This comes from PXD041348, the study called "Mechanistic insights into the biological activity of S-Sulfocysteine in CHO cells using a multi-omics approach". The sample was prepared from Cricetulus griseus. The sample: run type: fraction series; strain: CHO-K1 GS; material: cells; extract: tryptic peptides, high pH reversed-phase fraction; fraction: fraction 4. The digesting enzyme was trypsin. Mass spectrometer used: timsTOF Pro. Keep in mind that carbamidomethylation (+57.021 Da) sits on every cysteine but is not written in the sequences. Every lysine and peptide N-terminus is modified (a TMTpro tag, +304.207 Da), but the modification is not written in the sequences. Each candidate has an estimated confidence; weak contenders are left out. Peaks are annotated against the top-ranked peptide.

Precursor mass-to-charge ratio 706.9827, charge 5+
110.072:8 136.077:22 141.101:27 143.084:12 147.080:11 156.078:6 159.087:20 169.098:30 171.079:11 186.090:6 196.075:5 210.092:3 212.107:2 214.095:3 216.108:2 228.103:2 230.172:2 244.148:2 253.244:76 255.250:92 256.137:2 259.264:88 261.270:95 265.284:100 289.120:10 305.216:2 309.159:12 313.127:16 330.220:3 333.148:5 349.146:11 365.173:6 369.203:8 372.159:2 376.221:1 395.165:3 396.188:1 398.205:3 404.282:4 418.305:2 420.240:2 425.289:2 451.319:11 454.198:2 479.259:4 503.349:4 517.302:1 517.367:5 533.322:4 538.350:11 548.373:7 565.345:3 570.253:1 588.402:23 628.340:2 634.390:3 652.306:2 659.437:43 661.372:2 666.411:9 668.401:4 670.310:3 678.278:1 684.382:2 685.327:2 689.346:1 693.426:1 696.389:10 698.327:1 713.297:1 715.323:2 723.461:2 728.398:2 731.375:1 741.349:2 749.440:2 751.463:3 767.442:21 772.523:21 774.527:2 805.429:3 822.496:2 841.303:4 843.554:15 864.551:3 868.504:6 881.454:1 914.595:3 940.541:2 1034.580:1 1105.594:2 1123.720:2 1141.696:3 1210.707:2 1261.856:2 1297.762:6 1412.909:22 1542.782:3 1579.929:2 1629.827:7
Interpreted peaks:
y1	451.32
y2	538.35
y3	666.41
y5	868.50
b1	404.28
b2	517.37
b3	588.40
b4	659.44
b5	772.52
b6	843.55
b7	914.60
y4-H2O	749.44
b10-H2O	1141.70
whole tag	305.22
Proposed peptides:
- VLAALAASTGSSSVASSSAPAAASSGQATTQSK - fairly high, 90%
PTMs: only the fixed ones | Formula: C135[13C]14H254N38[15N]4O55 | Theoretical neutral mass: 3529.8721 Da | Cleavages seen: 11 of 32